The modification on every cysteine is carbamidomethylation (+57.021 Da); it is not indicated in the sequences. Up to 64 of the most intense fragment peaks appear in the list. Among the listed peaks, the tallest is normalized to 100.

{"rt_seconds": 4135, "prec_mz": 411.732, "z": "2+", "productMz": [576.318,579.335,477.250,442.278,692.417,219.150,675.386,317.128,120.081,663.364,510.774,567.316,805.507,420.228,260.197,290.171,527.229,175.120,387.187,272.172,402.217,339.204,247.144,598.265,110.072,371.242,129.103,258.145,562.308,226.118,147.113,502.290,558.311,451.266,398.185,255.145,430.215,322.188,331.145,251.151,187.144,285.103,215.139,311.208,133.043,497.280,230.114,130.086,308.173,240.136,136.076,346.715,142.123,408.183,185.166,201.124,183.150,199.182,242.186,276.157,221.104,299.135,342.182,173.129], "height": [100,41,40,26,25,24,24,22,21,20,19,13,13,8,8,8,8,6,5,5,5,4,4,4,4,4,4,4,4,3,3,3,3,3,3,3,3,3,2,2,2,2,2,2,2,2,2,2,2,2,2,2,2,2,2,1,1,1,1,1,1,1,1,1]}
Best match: FVVGCIK
How sure: more likely than not
Other contenders: FVVGCLK (less likely)
Observed mass: 821.449 Da
Interpreted peaks (top candidate): 120.081 [imm(F)], 129.103 [y1-H2O], 130.086 [y1-NH3], 133.043 [imm(C(cam))], 147.113 [y1], 219.150 [a2], 242.186 [y2-H2O], 247.144 [b2], 260.197 [y2], 317.128 [internal-VGC], 331.145 [internal-GCI], 402.217 [y3-H2O], 420.228 [y3], 430.215 [internal-VGCI], 477.250 [y4], 576.318 [y5], 675.386 [y6]
Probably mixed in: LTQSLLHAVPR, 3+, precursor 412.25. Ions: 175.120 [y1], 215.139 [b2], 272.172 [y2], 371.242 [y3], 442.278 [y4], 579.335 [y5], 692.417 [y6], 805.507 [y7]

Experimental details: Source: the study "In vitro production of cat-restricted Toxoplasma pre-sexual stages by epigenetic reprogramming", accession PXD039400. The study covers Homo sapiens and Toxoplasma gondii RH. The sample: strain: RH AP2XII-1 mAID / AP2XI-2 mAID; material: infected human foreskin fibroblast cells; genotype: AP2XII-1 and AP2XI-2 conditional double knockdown (auxin-inducible degron); treatment: indole-3-acetic acid (AP2 depletion); time: 48 h; medium: DMEM with 10% fetal bovine serum. The protease here was trypsin. Spectra from Q Exactive HF.